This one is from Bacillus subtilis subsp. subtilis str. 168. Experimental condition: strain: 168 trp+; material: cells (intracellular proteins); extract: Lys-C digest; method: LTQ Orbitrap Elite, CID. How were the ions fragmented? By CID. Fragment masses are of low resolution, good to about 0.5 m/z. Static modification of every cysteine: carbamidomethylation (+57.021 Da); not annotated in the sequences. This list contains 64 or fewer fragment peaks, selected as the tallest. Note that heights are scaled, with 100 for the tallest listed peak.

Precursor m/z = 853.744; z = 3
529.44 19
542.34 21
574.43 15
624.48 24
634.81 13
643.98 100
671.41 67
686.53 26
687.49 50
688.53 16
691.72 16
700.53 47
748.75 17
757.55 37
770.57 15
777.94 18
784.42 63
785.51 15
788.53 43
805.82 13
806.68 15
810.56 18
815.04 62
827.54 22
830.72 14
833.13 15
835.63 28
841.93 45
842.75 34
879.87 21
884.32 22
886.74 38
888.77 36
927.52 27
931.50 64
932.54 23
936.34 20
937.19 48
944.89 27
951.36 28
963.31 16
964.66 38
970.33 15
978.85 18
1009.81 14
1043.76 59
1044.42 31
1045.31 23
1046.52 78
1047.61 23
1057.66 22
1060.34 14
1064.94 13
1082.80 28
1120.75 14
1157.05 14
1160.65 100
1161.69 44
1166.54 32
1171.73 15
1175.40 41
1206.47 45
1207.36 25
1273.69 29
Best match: PLPHEITGPDNDLNDFIETYMK
Certainty: 99%
Competing matches: none close
Formula: C114H171N27O38S | Calculated mass: 2558.1999 Da | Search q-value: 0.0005 | Protein: Uncharacterized protein YukJ (yukJ, C0SPB1) | Protein's organism: Bacillus subtilis | Residues the ladder does not order: P1-L2, P3-E5, G8-D10, Y20-K22
Marked peaks: y9 = 1160.65, b12 2+ = 643.98, y8 = 1046.52, y5 = 671.41, y7 = 931.50, y6 = 784.42, b15 2+ = 815.04, b6 = 687.49, y16 2+ = 937.19, b13 2+ = 700.53, y9 isotope = 1161.69, b7 = 788.53, y20 2+ = 1175.40, y15 2+ = 886.74, b14 2+ = 757.55, b16 2+ = 888.77, y10 = 1273.69, y8 isotope = 1047.61, y7 isotope = 932.54, b8-H2O = 827.54, b10 = 1057.66, y4 = 542.34, b10 2+ = 529.44, b6 isotope = 688.53, b5 = 574.43, y6 isotope = 785.51, b11 = 1171.73, b19 2+ = 1060.34, b18 2+ = 1009.81